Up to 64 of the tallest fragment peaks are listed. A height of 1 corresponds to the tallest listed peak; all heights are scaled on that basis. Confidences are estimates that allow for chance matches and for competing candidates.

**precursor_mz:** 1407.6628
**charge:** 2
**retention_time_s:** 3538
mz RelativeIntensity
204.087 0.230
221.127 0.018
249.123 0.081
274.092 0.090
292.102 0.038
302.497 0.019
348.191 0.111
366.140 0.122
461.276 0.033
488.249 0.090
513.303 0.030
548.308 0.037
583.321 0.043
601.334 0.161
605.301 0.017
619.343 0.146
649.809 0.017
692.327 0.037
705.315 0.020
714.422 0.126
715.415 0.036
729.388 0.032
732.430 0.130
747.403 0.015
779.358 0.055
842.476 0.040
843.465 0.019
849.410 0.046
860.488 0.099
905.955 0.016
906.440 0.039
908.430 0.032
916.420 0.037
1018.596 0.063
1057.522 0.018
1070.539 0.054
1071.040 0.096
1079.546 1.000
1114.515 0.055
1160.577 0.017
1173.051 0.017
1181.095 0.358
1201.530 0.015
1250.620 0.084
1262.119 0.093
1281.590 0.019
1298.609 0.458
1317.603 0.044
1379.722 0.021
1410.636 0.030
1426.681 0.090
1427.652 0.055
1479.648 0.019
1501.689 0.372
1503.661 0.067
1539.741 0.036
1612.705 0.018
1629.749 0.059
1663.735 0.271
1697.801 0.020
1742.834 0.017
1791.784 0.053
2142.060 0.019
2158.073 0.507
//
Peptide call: TFVLSALQPSPTHSSSNTQR with O-linked sugar of composition HexNAc1Hex1NeuAc1 (+656.228 Da); the site is not settled
Estimated confidence: 90%
Observed mass: 2813.311 Da
Fragment matches:
* 605.301 = y5
* 692.327 = y6
* 779.358 = y7
* 916.420 = y8
* 1114.515 = y10
* 1298.609 = y12
* 649.809 = y12^2+
* 1426.681 = y13
* 1539.741 = y14
* 1697.801 = y16
* 849.410 = y16^2+
* 905.955 = y17^2+
* 249.123 = b2
* 348.191 = b3
* 461.276 = b4
* 548.308 = b5
* 619.343 = b6
* 732.430 = b7
* 860.488 = b8
* 1379.722 = b13
* 1281.590 = y12-NH3
* 705.315 = y13-NH3^2+
* 601.334 = b6-H2O
* 714.422 = b7-H2O
* 842.476 = b8-H2O
* 843.465 = b8-NH3
* 221.127 = a2
* 204.087 = oxonium HexNAc
* 274.092 = oxonium NeuAc-H2O
* 292.102 = oxonium NeuAc
* 366.140 = oxonium HexHexNAc
* 1079.546 = Y0^2+
* 1181.095 = Y1^2+
* 2158.073 = Y0

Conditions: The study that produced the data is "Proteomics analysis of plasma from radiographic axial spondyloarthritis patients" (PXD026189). The sample derives from Homo sapiens. Sample details: material: depleted plasma; time: baseline; treatment: none (pre-treatment); clinical group: axial spondyloarthritis, non-responder. The digest was prepared with trypsin. Source instrument: Q Exactive HF.